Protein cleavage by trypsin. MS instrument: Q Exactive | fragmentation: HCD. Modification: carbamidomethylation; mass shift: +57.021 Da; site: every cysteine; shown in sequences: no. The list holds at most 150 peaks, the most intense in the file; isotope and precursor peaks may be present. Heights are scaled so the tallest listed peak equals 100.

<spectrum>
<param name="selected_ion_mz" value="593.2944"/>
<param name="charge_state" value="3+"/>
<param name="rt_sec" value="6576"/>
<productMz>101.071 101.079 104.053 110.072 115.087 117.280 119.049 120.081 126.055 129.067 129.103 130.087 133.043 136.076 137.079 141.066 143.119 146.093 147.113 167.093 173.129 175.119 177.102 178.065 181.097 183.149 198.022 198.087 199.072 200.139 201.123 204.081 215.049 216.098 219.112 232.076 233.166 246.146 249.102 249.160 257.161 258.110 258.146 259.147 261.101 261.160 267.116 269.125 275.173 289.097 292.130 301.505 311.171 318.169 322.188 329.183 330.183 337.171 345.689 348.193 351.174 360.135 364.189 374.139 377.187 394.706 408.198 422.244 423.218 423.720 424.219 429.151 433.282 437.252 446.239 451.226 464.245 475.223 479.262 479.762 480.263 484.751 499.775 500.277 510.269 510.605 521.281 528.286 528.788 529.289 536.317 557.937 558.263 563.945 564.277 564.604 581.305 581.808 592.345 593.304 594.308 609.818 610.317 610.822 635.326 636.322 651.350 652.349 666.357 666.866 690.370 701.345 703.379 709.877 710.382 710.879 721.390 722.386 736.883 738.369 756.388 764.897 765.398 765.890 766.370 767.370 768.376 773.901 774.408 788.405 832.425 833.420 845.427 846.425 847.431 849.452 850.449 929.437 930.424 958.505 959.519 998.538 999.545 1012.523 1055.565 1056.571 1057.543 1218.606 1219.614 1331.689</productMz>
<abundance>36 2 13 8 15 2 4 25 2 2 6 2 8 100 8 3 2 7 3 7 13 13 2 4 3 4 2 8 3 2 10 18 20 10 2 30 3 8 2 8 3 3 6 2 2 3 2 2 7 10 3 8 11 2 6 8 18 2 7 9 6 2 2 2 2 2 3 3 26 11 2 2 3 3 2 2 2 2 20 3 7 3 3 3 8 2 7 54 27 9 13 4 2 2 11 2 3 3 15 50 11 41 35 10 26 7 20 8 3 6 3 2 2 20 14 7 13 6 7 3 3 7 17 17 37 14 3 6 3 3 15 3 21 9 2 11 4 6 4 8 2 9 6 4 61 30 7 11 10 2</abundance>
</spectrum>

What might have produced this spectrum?
AAAHGINMYQEIGFQK [confident, 99%]

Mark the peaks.
101.071 Imm-Q | 104.053 Imm-M | 110.072 Imm-H | 115.087 a2 | 120.081 Imm-F | 129.103 y1-H2O | 130.087 y1-NH3 | 136.076 Imm-Y | 137.079 Imm-Y 13C | 147.113 y1 | 257.161 y2-H2O | 258.146 y2-NH3 | 259.147 y2-NH3 13C | 275.173 y2 | 318.169 b7++ | 351.174 b4 | 408.198 b5 | 422.244 y3 | 446.239 int IGFQ | 479.262 y4 | 480.263 y4 13C | 521.281 b6 | 635.326 b7 | 703.379 y6-H2O | 721.390 y6 | 738.369 a8 | 766.370 b8 | 767.370 b8 13C | 768.376 b8 13C2 | 832.425 y7-NH3 | 849.452 y7 | 850.449 y7 13C | 929.437 b9 | 1012.523 y8

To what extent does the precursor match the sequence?
The m/z should be 593.2945 in theory, so the error is -0.2 ppm.

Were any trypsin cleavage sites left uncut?
None present.